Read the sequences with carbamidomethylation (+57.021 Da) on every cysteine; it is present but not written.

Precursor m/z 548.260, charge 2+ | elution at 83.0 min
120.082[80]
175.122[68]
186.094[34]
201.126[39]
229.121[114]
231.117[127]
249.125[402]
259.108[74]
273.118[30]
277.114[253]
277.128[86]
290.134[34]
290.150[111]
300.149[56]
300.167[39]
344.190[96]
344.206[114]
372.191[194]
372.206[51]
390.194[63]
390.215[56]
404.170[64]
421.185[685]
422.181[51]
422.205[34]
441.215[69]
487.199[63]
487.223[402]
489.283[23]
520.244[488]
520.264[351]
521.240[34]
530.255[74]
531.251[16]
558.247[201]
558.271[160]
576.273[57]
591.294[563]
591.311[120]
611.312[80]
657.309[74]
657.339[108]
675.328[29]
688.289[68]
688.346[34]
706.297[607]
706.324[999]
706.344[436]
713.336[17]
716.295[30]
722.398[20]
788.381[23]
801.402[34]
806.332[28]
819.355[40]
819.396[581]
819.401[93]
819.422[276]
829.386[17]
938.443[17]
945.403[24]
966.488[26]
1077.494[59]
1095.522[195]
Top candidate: EFIDAVMDR 99%
Formula: C47H74N12O16S
Intensity explained: 55%
Backbone bonds with an ion: 8 of 8
Order not fixed by the main ion series: none
Fragment matches:
120.082: imm F
175.122: y1
201.126: int. ID-28
229.121: int. ID
231.117: int. VM
249.125: a2
259.108: b2-18
273.118: y2-17
277.114: b2
290.150: y2
372.191: b3-18
421.185: y3
487.223: b4-18
520.264: y4
558.247: b5-18
576.273: b5
591.294: y5
657.339: b6-18
675.328: b6
706.324: y6
788.381: b7-18
801.402: y7-18
819.401: y7
966.488: y8
1095.522: prec

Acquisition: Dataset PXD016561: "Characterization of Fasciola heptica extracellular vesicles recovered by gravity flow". Biological source: Fasciola hepatica. Experimental condition: material: extracellular vesicles from excretory-secretory products; time: adult stage, 5 h culture; extract: gravity flow dialysis isolation. Proteolytic enzyme: trypsin.